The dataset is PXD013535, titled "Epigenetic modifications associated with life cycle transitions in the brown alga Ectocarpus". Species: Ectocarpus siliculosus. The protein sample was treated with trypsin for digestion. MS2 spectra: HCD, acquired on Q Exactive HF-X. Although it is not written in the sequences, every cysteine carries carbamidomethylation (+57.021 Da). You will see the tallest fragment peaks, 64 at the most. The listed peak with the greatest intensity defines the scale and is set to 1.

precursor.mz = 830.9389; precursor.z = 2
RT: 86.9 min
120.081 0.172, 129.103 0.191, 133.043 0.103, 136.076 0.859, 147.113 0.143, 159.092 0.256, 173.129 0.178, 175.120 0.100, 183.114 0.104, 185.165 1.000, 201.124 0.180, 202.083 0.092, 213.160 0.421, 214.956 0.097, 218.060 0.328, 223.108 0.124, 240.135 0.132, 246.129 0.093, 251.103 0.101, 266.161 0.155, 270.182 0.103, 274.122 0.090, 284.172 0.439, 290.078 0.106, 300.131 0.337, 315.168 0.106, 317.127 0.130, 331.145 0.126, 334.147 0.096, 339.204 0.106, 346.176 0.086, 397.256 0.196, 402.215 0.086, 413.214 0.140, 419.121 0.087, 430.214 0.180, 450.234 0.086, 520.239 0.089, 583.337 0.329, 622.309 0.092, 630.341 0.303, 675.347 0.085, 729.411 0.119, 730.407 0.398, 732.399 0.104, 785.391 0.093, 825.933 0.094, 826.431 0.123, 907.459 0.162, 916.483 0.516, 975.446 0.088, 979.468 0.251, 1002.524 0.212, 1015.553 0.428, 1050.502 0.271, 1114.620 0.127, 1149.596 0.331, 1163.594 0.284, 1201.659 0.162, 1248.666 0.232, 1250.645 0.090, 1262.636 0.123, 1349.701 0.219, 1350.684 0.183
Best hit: GNQIVFCIVPNMLR, probability 0.99
Mods: only the fixed ones | Theoretical neutral mass: 1659.8589 Da | Share of listed intensity explained: 17% | Bond coverage: 7 of 13 | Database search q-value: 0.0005 | Protein: Small nuclear ribonucleoprotein Sm D3 (SmD3, D7FT20) | Protein positions: 61-74
Fragment assignments:
175.120 y1
630.341 y5
729.411 y6
1002.524 y8
1149.596 y9
1248.666 y10
300.131 b3
413.214 b4
402.215 y3-NH3
120.081 Imm-F
133.043 Imm-C(cam)